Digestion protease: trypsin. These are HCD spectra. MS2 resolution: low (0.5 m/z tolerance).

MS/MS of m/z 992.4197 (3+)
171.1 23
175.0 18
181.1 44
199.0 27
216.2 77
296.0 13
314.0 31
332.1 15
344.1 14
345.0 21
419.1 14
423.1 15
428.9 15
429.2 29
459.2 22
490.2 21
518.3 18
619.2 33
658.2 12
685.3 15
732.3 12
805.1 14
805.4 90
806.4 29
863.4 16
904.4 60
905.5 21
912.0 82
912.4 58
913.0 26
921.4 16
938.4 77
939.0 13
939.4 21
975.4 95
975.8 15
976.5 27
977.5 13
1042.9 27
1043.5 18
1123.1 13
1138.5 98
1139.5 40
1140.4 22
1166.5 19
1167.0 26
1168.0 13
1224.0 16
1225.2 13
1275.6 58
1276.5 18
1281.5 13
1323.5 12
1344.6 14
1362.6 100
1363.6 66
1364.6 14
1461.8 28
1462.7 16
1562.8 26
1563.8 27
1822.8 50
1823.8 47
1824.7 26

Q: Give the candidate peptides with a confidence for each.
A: {"SQPTDDSC[Carbamidomethyl]FDPYTVSHYAVGEEWER": "99%"}

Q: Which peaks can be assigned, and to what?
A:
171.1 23 none
175.0 18 y1
181.1 44 none
199.0 27 b2-NH3
216.2 77 b2
296.0 13 b3-NH3
314.0 31 none
332.1 15 none
344.1 14 none
345.0 21 none
419.1 14 none
423.1 15 none
428.9 15 none
429.2 29 none
459.2 22 none
490.2 21 y3
518.3 18 none
619.2 33 y4
658.2 12 none
685.3 15 none
732.3 12 none
805.1 14 none
805.4 90 y6
806.4 29 y6 iso1
863.4 16 y14²⁺
904.4 60 y7
905.5 21 y7 iso1
912.0 82 y15²⁺
912.4 58 none
913.0 26 none
921.4 16 none
938.4 77 none
939.0 13 none
939.4 21 none
975.4 95 y8
975.8 15 none
976.5 27 none
977.5 13 none
1042.9 27 y17²⁺
1043.5 18 none
1123.1 13 y18²⁺
1138.5 98 y9
1139.5 40 y9 iso1
1140.4 22 none
1166.5 19 none
1167.0 26 y19²⁺
1168.0 13 none
1224.0 16 y20²⁺
1225.2 13 none
1275.6 58 y10
1276.5 18 y10 iso1
1281.5 13 y21²⁺
1323.5 12 y22-NH3²⁺ or y22-H2O²⁺
1344.6 14 y11-H2O
1362.6 100 y11
1363.6 66 y11 iso1
1364.6 14 none
1461.8 28 y12
1462.7 16 y12 iso1
1562.8 26 y13
1563.8 27 y13 iso1
1822.8 50 y15
1823.8 47 y15 iso1
1824.7 26 none

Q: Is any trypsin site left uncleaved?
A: Missed cleavages: none.